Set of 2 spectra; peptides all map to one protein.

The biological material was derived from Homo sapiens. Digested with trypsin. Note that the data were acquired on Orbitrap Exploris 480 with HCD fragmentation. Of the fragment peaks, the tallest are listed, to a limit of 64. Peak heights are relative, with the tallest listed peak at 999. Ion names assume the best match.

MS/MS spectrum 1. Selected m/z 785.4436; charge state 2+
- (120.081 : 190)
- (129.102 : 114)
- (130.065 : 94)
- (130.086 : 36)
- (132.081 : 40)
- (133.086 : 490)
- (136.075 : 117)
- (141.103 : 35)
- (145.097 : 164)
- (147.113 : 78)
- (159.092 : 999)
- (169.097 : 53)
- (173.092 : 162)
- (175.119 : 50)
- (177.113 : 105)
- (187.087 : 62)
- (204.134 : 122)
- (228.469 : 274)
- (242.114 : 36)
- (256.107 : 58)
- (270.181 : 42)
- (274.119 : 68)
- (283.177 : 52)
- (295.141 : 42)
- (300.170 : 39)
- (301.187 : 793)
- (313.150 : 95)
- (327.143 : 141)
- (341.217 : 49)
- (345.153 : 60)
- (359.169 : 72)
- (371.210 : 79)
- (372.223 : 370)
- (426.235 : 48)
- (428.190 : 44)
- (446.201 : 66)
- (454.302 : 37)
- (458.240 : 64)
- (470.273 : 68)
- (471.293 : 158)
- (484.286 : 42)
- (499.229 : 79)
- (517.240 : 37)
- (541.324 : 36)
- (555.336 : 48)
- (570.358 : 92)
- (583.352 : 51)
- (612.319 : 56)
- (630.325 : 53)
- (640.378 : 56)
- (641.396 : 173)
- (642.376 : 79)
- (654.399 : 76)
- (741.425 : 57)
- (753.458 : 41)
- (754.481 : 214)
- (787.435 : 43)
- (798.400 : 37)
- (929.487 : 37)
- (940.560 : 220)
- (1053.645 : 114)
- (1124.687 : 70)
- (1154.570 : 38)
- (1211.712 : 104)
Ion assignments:
ion	m/z
y(1)	147.113
y(2)	204.134
y(3)	301.187
y(4)	372.223
y(5)	471.293
y(6)	570.358
y(7)	641.396
y(8)	754.481
y(9)	940.560
y(10)	1053.645
y(11)	1124.687
y(12)	1211.712
b(2)	173.092
b(3)	359.169
b(4)	446.201
b(5)	517.240
b(6)	630.325
b(8)	929.487
y(1)-H2O	129.102
y(1)-NH3	130.086
y(3)-H2O	283.177
b(4)-H2O	428.190
b(5)-H2O	499.229
b(6)-H2O	612.319
b(7)-H2O	798.400
a(2)	145.097
internal AP-CO	141.103
internal AP	169.097
internal WS-H2O	256.107
internal AVV	270.181
internal WS	274.119
internal LW	300.170
internal AWS-H2O	327.143
internal AVVA	341.217
internal AWS	345.153
internal ALW	371.210
internal WSAL	458.240
internal WLAV	470.273
Imm-W	159.092
Candidate peptides:
- TAWSALWLAVVAPGK [0.99]

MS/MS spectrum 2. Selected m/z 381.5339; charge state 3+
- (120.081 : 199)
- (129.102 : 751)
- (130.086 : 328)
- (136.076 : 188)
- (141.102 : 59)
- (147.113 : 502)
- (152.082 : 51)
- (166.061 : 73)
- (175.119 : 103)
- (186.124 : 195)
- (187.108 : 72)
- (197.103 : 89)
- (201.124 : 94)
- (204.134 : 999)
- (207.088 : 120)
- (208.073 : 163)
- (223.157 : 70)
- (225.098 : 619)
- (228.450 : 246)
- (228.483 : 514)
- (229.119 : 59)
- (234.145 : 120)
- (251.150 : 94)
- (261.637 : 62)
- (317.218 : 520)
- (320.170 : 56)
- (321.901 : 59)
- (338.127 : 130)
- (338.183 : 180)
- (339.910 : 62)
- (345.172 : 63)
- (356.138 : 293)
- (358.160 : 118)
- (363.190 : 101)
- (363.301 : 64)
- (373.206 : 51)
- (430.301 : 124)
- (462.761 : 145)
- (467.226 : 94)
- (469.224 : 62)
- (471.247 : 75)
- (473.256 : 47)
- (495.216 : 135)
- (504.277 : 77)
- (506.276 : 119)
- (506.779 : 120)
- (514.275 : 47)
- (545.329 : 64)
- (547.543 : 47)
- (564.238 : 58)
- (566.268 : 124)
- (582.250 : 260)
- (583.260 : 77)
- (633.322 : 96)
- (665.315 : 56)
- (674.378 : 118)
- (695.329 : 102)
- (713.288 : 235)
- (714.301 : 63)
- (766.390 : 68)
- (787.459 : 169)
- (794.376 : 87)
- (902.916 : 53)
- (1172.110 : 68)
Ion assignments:
ion	m/z
y(1)	147.113
y(2)	204.134
y(3)	317.218
y(4)	430.301
y(5)	545.329
y(6)	674.378
y(7)	787.459
y(8)^2	462.761
y(9)^2	506.276
b(3)	356.138
b(4)	469.224
b(6)	713.288
y(1)-H2O	129.102
y(1)-NH3	130.086
y(2)-H2O	186.124
y(2)-NH3	187.108
b(3)-H2O	338.127
internal SHL-H2O	320.170
internal SHL	338.183
internal LED	358.160
internal SHLE	467.226
internal LEDI	471.247
internal HLED	495.216
y(9)^2 M+1	506.779
Candidate peptides:
- MSHLEDILGK [0.99]

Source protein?
SUN domain-containing protein 1 (SUN1, O94901).

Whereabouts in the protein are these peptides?
TAWSALWLAVVAPGK (240-254), MSHLEDILGK (435-444).

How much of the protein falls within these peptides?
25/785 residues (3%).